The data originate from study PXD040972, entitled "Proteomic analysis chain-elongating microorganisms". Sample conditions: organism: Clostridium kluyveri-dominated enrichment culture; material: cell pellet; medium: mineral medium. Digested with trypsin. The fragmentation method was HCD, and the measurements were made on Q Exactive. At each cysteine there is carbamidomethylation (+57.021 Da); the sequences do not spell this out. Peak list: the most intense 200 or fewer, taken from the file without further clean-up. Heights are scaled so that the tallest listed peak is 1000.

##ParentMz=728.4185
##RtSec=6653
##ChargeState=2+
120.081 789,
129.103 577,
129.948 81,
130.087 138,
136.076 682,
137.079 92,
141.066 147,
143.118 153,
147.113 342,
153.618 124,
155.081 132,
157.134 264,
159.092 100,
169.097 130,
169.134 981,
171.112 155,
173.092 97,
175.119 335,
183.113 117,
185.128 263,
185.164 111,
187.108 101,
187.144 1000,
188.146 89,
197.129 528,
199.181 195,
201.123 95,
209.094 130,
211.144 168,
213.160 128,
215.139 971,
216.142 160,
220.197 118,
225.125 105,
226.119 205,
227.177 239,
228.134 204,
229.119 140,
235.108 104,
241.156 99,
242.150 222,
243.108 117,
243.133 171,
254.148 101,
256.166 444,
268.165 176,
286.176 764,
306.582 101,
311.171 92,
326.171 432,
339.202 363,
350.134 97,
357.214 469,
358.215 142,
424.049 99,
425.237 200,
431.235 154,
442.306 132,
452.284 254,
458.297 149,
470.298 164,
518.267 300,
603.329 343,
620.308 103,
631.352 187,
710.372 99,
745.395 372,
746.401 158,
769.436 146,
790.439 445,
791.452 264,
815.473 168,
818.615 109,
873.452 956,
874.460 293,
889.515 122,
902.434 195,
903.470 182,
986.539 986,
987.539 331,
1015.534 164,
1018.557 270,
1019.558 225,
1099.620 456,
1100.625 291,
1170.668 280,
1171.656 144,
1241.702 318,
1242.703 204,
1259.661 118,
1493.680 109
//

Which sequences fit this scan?
- TLAALIQNISNAAR - 99%

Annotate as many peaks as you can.
y1: 175.119
y4: 431.235
y5: 518.267
y6: 631.352
y7: 745.395
y8: 873.452
y9: 986.539
y10: 1099.620
y11: 1170.668
y12: 1241.702
b2: 215.139
b3: 286.176
b4: 357.214
b5: 470.298
b2-H2O: 197.129
b3-H2O: 268.165
b4-H2O: 339.202
b5-H2O: 452.284
a2: 187.144
a5: 442.306
int LA-CO: 157.134
int IS-H2O: 183.113
int LA: 185.128
int LI-CO: 199.181
int IS: 201.123
int LI: 227.177
int NI: 228.134
int IQ: 242.150
int QN: 243.108
int LAA: 256.166
a2 isotope: 188.146
b2 isotope: 216.142
b4 isotope: 358.215
y7 isotope: 746.401
y8 isotope: 874.460
y9 isotope: 987.539
y10 isotope: 1100.625
y12 isotope: 1242.703

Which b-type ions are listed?
b2, b3, b4 and b5.

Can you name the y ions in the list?
y1, y4, y5, y6, y7, y8, y9, y10, y11 and y12.

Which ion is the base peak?
At m/z 187.144 the ion is a2, which denotes the first 2 residues (TL), charge 1+, minus CO.